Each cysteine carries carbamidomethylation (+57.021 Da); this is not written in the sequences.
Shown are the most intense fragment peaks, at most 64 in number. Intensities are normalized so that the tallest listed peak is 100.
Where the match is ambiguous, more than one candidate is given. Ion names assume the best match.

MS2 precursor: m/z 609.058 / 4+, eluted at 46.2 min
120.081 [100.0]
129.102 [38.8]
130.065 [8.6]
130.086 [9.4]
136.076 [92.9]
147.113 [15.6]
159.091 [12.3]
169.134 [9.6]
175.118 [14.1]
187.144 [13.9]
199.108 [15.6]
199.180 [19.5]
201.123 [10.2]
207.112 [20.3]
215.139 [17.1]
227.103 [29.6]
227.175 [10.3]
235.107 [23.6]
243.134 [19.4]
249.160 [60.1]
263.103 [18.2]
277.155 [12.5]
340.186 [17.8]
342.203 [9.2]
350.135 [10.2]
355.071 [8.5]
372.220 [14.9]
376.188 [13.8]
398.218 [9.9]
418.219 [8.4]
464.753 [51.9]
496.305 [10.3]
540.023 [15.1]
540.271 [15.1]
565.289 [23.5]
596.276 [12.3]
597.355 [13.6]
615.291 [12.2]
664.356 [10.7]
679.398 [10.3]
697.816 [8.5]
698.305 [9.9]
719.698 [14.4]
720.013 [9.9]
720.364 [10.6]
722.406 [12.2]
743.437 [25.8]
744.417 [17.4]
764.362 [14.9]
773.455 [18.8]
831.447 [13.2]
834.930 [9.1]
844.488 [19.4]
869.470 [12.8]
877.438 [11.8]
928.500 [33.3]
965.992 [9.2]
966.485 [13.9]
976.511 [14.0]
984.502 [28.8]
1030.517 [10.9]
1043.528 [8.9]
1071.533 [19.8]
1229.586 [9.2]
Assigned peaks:
y1	175.118
y4	496.305
y5	597.355
y6	744.417
y7	831.447
y8	928.500
y8++	464.753
y9	1043.528
y17++	965.992
y18++	1030.517
y19+++	719.698
y19++++	540.023
b2	277.155
y15-H2O++	834.930
a2	249.160
int. LPE	340.186
Imm-F	120.081
Imm-Y	136.076
y19++++ iso1	540.271
y17++ iso1	966.485
Sequence: YLPELMAEKDSLDPSFTHALR (prob. 0.99)
Monoisotopic mass: 2432.2046 Da
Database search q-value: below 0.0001
Protein: KH domain-containing, RNA-binding, signal transduction-associated protein 3 (KHDRBS3, O75525)
Species: Homo sapiens
Order taken from the database: Y1-L2, L5-L12, H18-L20

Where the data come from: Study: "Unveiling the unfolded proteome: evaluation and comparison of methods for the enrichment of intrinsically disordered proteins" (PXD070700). Biological source: Homo sapiens. Sample details: strain: MDA-MB-231; material: cells; health: breast adenocarcinoma; medium: DMEM with 10% fetal bovine serum. Digestion of the proteins employed trypsin. For these measurements the instrument was Orbitrap Exploris 240 and fragmentation was done by HCD.